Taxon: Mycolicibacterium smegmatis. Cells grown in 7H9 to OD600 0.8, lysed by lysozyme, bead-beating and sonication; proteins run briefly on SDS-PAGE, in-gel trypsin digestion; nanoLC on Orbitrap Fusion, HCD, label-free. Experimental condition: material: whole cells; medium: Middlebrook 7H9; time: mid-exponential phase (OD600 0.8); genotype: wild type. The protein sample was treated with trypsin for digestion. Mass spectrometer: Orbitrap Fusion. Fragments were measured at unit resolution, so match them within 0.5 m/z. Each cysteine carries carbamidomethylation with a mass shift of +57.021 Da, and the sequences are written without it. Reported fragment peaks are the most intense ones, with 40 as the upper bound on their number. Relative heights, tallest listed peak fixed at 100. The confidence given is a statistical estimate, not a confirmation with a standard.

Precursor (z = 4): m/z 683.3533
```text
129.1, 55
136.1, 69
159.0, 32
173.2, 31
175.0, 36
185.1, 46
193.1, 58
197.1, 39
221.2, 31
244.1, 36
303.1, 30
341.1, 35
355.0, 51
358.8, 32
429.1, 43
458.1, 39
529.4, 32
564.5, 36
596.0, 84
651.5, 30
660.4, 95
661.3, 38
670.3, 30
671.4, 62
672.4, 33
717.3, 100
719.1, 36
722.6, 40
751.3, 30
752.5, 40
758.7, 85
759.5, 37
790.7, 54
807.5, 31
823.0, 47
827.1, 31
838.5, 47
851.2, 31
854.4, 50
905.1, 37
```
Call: ENAKPVIVATQM[+15.9949]LESMIENSRPTR, highly likely
Modified residues: oxidation on M12
Formula: C114H196N34O39S2
Calculated mass: 2729.3840 Da
Precursor error: +0.0 ppm
Matched intensity: 27%
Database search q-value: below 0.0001
Protein match: Pyruvate kinase (pyk, I7GAS3)
Species: Mycolicibacterium smegmatis
Observed mass: 2729.384 Da
Order not fixed by the main ion series: E1-N2, A3-I7, V8-A9, L13-S20, R21-T23
Identified fragments:
```text
129.1, 55 = unknown
136.1, 69 = unknown
159.0, 32 = unknown
173.2, 31 = unknown
175.0, 36 = y1+
185.1, 46 = unknown
193.1, 58 = unknown
197.1, 39 = unknown
221.2, 31 = unknown
244.1, 36 = b2+
303.1, 30 = unknown
341.1, 35 = unknown
355.0, 51 = unknown
358.8, 32 = unknown
429.1, 43 = unknown
458.1, 39 = unknown
529.4, 32 = y4+
564.5, 36 = unknown
596.0, 84 = unknown
651.5, 30 = unknown
660.4, 95 = y17+++ or y11++
661.3, 38 = unknown
670.3, 30 = unknown
671.4, 62 = unknown
672.4, 33 = unknown
717.3, 100 = y12++
719.1, 36 = unknown
722.6, 40 = unknown
751.3, 30 = unknown
752.5, 40 = b7+
758.7, 85 = unknown
759.5, 37 = unknown
790.7, 54 = y13++
807.5, 31 = unknown
823.0, 47 = unknown
827.1, 31 = unknown
838.5, 47 = unknown
851.2, 31 = unknown
854.4, 50 = y14++
905.1, 37 = y15++
```